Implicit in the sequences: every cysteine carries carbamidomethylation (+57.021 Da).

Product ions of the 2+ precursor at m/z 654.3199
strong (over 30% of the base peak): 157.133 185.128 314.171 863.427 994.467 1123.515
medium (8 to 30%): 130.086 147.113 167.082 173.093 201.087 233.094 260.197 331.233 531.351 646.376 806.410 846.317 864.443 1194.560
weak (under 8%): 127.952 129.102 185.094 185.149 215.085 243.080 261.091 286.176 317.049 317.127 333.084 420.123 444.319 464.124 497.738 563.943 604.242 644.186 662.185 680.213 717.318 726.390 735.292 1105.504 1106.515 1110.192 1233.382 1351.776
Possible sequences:
1. LAEMGCDSIAIK, 0.99
Mods: only the fixed ones
Chemical formula: C54H94N14O19S2
Calculated mass: 1306.6261 Da
Source protein: Oxaloacetate decarboxylase alpha subunit (lpg0466, Q5ZYA6)
Residues: 169-180
Measured neutral mass: 1306.625 Da
Residues whose order the peaks leave open: none
Fragment matches:
863.427  y8
185.128  b2
157.133  a2
994.467  y9
314.171  b3
1123.515  y10
147.113  y1
331.233  y3
201.087  internal-AE
646.376  y6
1194.560  y11
806.410  y7
233.094  internal-EM-28
531.351  y5
260.197  y2
130.086  y1-17
846.317  b8-18
173.093  internal-AE-28
243.080  internal-EM-18
444.319  y4
497.738  y9(2+)
1106.515  y10-18 iso1
129.102  y1-18
261.091  internal-EM
464.124  internal-MGCD
1105.504  y10-18
333.084  internal-GCD
286.176  a3

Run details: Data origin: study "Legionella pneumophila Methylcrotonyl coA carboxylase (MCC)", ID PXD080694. The study's record names Legionella pneumophila subsp. pneumophila and Legionella pneumophila subsp. pneumophila str. Philadelphia 1. Conditions of this sample: strain: Philadelphia 1 (ATCC 33152); extract: StrepXT affinity purification, SDS-PAGE gel band. The proteins were cleaved with trypsin. The experiment used Orbitrap Exploris 240 as its mass spectrometer.